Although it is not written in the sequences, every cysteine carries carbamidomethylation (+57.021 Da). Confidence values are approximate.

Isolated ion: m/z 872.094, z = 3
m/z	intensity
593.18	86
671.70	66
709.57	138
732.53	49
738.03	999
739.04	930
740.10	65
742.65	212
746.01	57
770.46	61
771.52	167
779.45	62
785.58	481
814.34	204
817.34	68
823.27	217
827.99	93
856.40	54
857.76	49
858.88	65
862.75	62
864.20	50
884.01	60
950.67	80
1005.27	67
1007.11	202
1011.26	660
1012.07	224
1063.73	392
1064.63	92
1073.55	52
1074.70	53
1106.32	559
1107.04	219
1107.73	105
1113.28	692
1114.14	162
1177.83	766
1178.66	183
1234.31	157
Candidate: TGTVKSVHCQAGDTVGEGDLLVELE
Estimated confidence: highly likely
Next best: none close
Theoretical neutral mass: 2613.2592 Da
Protein: Propionyl-CoA carboxylase alpha chain, mitochondrial (PCCA, P05165)
Position in protein: 704-728
Taxon: Homo sapiens
Neutral mass: 2613.260 Da
Residues whose order the peaks leave open: T1-V15, G16-D19
Peak identities: b21+++ at 709.57, b22+++ at 742.65, b15++ at 771.52, b23+++ at 785.58, b24+++ at 823.27, b18-H2O++ at 884.01, b19++ at 950.67, b20++ at 1007.11, b21++ at 1063.73, y10 at 1073.55, b22++ at 1113.28, b23++ at 1177.83, b24++ at 1234.31

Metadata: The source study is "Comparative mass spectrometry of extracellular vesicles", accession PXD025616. The study covers Homo sapiens and Mus musculus. ITGAV immunoprecipitation with biotinylated antibody and streptavidin magnetic beads; SDS-PAGE in-gel trypsin digestion; nanoLC C18 120 min gradient; Orbitrap Fusion positive-mode DDA, FT MS1 and ion-trap CID MS2. Sample conditions: treatment: ITGAV immunoprecipitation; extract: anti-ITGAV pull-down with streptavidin magnetic beads. Protein cleavage by trypsin. Recorded with CID fragmentation (instrument: Orbitrap Fusion Lumos). Low-resolution MS/MS; allow 0.5 m/z on fragment masses.